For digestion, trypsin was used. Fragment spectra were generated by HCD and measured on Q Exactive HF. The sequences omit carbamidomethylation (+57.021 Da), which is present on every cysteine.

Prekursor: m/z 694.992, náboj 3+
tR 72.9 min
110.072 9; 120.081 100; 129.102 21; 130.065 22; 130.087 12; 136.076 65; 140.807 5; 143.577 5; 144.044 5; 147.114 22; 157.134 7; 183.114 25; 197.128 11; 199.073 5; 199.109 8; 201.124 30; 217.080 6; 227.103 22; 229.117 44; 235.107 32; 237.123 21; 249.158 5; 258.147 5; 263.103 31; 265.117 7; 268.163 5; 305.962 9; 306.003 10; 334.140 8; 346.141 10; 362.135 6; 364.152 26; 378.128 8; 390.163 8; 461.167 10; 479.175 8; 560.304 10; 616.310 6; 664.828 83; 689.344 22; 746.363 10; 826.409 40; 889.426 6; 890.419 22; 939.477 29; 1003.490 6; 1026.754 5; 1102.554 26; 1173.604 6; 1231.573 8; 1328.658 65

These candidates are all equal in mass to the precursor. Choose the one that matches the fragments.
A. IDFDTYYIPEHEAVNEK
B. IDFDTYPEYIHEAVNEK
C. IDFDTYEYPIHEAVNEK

Candidate B: IDFDTYPEYIHEAVNEK. Matched b and y ions stand at 8 for A, 12 for B and 9 for C.

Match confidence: very strong, 99%
Ions assigned:
* 110.072 = imm H
* 120.081 = imm F
* 129.102 = y1-H2O
* 130.087 = y1-NH3
* 136.076 = imm Y
* 147.114 = y1
* 199.109 = internal-PE-CO
* 201.124 = a2
* 227.103 = internal-PE
* 229.117 = b2
* 235.107 = internal-DF-CO
* 237.123 = internal-TY-CO
* 258.147 = y2-H2O
* 263.103 = internal-DF
* 265.117 = internal-TY
* 346.141 = internal-FDT-H2O
* 364.152 = internal-FDT
* 378.128 = internal-DFD
* 390.163 = internal-YPE
* 479.175 = internal-DFDT
* 560.304 = y5
* 616.310 = y10²⁺
* 664.828 = y11²⁺
* 689.344 = y6
* 746.363 = y12²⁺
* 826.409 = y7
* 939.477 = y8
* 1102.554 = y9
* 1231.573 = y10
* 1328.658 = y11